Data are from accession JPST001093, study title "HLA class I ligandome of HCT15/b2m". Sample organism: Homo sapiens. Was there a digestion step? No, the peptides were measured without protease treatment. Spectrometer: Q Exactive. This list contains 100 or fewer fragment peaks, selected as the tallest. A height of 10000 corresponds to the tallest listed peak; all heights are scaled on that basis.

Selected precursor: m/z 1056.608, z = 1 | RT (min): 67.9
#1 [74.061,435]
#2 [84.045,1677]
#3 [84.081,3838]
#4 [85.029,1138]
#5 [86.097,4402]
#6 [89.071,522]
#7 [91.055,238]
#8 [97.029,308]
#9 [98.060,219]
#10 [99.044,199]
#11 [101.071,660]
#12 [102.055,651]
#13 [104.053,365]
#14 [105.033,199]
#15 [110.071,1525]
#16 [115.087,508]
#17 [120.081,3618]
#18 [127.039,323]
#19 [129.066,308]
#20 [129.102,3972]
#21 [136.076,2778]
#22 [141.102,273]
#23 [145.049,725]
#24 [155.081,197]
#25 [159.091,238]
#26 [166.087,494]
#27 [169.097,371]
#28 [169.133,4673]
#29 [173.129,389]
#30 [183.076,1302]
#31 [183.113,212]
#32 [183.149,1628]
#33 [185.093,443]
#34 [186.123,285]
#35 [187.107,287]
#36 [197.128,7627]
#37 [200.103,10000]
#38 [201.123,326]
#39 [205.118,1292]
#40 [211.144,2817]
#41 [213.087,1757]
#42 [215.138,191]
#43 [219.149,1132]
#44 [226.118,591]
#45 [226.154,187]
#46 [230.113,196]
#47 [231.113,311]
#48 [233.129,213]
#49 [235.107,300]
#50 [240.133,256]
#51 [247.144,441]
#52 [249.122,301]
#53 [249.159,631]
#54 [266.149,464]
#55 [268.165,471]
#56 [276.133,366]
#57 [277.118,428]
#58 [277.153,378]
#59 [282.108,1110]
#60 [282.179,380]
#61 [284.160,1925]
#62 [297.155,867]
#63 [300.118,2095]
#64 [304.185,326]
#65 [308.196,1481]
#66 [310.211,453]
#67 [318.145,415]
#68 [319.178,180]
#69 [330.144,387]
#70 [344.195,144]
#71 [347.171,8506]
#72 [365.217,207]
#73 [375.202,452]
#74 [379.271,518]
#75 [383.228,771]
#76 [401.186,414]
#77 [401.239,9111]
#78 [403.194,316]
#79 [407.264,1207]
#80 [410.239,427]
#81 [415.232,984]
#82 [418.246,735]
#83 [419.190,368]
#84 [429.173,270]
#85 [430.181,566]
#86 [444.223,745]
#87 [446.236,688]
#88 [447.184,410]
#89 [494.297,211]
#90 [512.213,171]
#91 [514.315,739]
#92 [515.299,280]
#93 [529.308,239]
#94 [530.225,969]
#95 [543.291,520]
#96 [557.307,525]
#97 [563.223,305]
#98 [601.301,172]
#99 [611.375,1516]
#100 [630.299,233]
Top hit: AQFVPLPVSV
Confidence: almost certain
Mods: none
Molecular formula: C51H81N11O13
Theoretical neutral mass: 1055.6015 Da
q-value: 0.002
Taxon: Bos taurus
Neutral mass: 1055.601 Da
Order not shown by the fragments: A1-Q2, S9-V10
Fragment ions: Imm-Q-NH3 (84.045); Imm-L/I (86.097); Imm-Q (101.071); Imm-F (120.081); y2-H2O (187.107); b2 (200.103); y2 (205.118); int(PVS-H2O) (266.149); int(PVS) (284.160); y3 (304.185); int(PLP) (308.196); int(VPL) (310.211); a3 (319.178); int(FVP) (344.195); b3 (347.171); int(QFV) (375.202); y4-H2O (383.228); y4 (401.239); int(VPLP) (407.264); a4 (418.246); b4 (446.236); int(PLPVS) (494.297); a5 (515.299); b5 (543.291); y6 (611.375)